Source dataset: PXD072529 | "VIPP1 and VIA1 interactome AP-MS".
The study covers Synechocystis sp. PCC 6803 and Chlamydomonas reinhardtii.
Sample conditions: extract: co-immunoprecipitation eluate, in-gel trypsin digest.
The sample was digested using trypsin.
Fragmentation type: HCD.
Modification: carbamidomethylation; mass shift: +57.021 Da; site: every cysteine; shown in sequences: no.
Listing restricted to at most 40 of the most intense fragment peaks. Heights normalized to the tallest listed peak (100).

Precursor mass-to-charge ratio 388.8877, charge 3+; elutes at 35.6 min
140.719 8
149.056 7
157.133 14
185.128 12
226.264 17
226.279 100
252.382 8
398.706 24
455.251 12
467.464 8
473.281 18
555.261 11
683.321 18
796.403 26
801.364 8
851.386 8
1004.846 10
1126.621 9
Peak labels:
mz,ion
555.261,y4
683.321,y5
796.403,y6
398.706,y6^2+
455.251,y7^2+
185.128,b2
157.133,a2
Best candidate: IAALLQQHDR (confidence 99%)
Mods: none | Calculated mass: 1163.6411 Da | Precursor error: +0.1 ppm | Cleavages seen: 5 of 9 | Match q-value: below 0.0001